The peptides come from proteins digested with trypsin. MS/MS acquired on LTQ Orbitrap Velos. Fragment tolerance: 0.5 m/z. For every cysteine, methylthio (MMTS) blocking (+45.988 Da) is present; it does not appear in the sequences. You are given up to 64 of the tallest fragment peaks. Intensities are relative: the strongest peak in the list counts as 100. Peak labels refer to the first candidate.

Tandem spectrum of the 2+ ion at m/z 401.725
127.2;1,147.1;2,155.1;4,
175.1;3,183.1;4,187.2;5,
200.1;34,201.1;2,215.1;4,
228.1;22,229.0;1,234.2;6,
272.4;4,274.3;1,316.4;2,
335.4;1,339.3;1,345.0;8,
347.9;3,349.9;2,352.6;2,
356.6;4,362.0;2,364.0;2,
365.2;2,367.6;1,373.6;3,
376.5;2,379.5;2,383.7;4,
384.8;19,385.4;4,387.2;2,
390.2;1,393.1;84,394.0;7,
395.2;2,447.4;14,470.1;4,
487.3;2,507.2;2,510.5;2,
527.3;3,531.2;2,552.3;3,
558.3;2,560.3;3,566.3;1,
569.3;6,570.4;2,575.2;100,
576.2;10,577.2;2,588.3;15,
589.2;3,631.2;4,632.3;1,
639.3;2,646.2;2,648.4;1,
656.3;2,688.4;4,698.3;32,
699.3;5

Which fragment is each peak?
234.2 y2+ | 447.4 y4+ | 575.2 y5+ | 688.4 y6+ | 228.1 b2+ | 569.3 b5+ | 656.3 b6+ | 558.3 y5-NH3+ | 552.3 b5-NH3+ | 639.3 b6-NH3+ | 200.1 a2+ | 393.1 parent-H2O++ | 570.4 b5+ isotope | 576.2 y5+ isotope

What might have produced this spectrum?
NLQNVSK (0.99)

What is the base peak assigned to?
m/z 575.2 represents y5+, namely the last 5 residues (QNVSK), charge 1+.

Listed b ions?
b2, b5 and b6.

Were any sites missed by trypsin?
No missed sites.